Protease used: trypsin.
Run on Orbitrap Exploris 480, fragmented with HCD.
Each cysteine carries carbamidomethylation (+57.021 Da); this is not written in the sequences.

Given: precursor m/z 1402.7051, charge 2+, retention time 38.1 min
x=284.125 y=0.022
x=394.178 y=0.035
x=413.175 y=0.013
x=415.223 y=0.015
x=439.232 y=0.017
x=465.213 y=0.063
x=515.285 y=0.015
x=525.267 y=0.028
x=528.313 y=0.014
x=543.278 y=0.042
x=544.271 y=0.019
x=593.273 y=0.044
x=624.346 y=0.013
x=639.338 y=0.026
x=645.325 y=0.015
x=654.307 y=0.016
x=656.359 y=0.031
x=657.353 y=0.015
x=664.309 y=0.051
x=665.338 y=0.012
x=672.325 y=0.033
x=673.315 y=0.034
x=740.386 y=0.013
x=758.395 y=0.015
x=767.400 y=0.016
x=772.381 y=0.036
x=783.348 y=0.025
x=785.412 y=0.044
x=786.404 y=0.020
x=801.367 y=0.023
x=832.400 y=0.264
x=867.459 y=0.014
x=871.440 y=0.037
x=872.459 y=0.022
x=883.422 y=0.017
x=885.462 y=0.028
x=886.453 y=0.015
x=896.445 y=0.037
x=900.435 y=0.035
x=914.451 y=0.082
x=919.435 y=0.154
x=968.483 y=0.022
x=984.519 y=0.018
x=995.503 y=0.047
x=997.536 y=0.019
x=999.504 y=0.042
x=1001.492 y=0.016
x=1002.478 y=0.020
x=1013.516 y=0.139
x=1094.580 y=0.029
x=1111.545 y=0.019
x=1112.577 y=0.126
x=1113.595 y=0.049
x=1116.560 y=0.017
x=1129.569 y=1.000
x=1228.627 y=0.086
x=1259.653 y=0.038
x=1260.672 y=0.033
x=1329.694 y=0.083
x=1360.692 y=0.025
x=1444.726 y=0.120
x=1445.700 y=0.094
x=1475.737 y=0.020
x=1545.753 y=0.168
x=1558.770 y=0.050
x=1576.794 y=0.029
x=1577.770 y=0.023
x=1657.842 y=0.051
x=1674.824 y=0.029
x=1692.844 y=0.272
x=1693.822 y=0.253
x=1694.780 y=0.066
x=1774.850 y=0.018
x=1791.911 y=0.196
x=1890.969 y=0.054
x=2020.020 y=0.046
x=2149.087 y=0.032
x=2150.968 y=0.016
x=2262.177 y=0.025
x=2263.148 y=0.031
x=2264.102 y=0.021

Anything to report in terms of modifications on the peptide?
Negative.

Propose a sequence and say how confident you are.
IQDSVLEEVVFTDTVPLSPAAQACSK, secure, 99%

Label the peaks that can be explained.
394.178,y3
415.223,int. DSVL
439.232,int. PAAQA
465.213,y4
515.285,a5
525.267,b5-H2O
543.278,b5
593.273,y5
639.338,b6-NH3
656.359,b6
664.309,y6
665.338,y13²⁺
767.400,b7-H2O
785.412,b7
832.400,y8
886.453,a8
896.445,y17²⁺
914.451,b8
919.435,y9
995.503,b9-H2O
1001.492,y19-H2O²⁺
1013.516,b9
1094.580,b10-H2O
1111.545,y11-H2O
1112.577,b10
1129.569,y11
1228.627,y12
1259.653,b11
1329.694,y13
1360.692,b12
1444.726,y14
1475.737,b13
1545.753,y15
1558.770,b14-H2O
1576.794,b14
1657.842,b15-H2O
1674.824,y16-H2O
1692.844,y16
1774.850,y17-NH3
1791.911,y17
1890.969,y18
2020.020,y19
2149.087,y20
2262.177,y21

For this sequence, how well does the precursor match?
Error +0.2 ppm vs. calculated m/z 1402.7048.

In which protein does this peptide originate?
Ribose-phosphate pyrophosphokinase (prs, Q1D294), residues 263 to 288.